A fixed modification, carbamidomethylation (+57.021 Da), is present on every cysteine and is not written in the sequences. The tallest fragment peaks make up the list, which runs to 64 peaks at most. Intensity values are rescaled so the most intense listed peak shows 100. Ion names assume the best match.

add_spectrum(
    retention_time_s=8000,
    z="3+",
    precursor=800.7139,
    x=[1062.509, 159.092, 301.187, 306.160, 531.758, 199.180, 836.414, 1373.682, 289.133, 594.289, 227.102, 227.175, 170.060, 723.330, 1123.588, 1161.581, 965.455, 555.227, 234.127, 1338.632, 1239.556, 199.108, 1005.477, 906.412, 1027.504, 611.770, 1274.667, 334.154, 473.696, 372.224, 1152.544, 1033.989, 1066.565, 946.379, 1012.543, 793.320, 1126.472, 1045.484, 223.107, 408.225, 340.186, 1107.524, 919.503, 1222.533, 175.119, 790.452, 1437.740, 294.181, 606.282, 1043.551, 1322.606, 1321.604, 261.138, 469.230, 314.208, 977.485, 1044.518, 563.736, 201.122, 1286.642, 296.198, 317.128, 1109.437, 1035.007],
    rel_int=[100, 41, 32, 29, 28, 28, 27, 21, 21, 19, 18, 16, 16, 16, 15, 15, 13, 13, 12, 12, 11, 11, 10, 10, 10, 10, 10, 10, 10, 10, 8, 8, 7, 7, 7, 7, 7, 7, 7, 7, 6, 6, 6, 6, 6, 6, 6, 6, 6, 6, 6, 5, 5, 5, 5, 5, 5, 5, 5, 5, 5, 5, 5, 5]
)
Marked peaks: {"294.181": "y2", "408.225": "y3", "594.289": "y5", "723.330": "y6", "836.414": "y7", "965.455": "y8", "1062.509": "y9", "531.758": "y9 2+", "1161.581": "y10", "1274.667": "y11", "1437.740": "y12", "1033.989": "y17 2+", "1107.524": "y18 2+", "334.154": "b2", "1126.472": "b8", "563.736": "b8 2+", "1239.556": "b9", "1338.632": "b10", "289.133": "y5-NH3 2+", "1045.484": "y9-NH3", "946.379": "b7-NH3", "473.696": "b7-NH3 2+", "1109.437": "b8-NH3", "555.227": "b8-NH3 2+", "1222.533": "b9-NH3", "611.770": "b9-NH3 2+", "1321.604": "b10-NH3", "306.160": "a2", "199.108": "PE-CO internal", "227.102": "PE internal", "340.186": "PEL internal", "469.230": "PELE internal", "159.092": "Imm-W", "1322.606": "b10-NH3 M+1"}
Best hit: WFNTNYHYLVPELEGENFK
Estimated confidence: 0.99
Modifications: none; Chemical formula: C114H154N26O32; Matched intensity: 63%; Backbone bonds with an ion: 12 of 18; From protein: 5-methyltetrahydropteroyltriglutamate--homocysteine methyltransferase (metE, O67606); Residues: 106-124; Observed mass: 2399.120 Da; Order not fixed by the main ion series: N3-H7, G15-E16, F18-K19

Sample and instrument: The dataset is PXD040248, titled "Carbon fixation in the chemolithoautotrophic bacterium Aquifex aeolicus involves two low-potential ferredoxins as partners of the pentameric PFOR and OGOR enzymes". Organism: Aquifex aeolicus. Conditions of this sample: strain: VF5; material: cells; medium: SME mineral medium with thiosulfate under H2/CO2; time: late exponential phase; extract: total protein extract (5% SDS), S-Trap digestion. The protease here was trypsin. Acquired on Q Exactive with HCD.